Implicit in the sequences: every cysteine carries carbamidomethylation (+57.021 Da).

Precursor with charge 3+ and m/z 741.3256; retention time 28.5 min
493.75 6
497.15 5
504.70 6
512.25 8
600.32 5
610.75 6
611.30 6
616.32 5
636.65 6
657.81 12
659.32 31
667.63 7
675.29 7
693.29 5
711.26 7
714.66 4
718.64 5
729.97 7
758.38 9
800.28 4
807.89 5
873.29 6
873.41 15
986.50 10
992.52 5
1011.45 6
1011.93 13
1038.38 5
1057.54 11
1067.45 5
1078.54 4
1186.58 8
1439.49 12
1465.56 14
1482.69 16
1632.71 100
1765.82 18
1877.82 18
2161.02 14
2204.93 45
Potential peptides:
1. AEGSNMGCTQEAIDVFEAHR 0.99
Modifications: only the fixed ones | Chemical formula: C90H140N28O34S2 | Cleavages seen: 10 of 19 | Protein: Glutamate dehydrogenase (PDIGIT_LOCUS11818, A0A9W4UM32) | Protein positions: 334-353 | Neutral mass: 2220.955 Da | Termini: one end was not made by the enzyme | Order not fixed by the main ion series: A1-E2, G3-S4, N5-T9, E17-R20
Labelled peaks: 512.25 (y4), 659.32 (y5 +F), 758.38 (y6 +V), 873.41 (y7 +D), 986.50 (y8 +I), 493.75 (y8²⁺), 1057.54 (y9 +A), 1186.58 (y10 +E), 657.81 (y11²⁺ +Q), 1877.82 (y16), 1011.45 (y18²⁺ +GS), 1067.45 (y19-NH3²⁺)

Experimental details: Sample from Periconia digitata. Recorded for this sample: strain: Y3 (CNCM I-4278); material: mycelium. Protease used: trypsin. The instrument used was timsTOF Pro.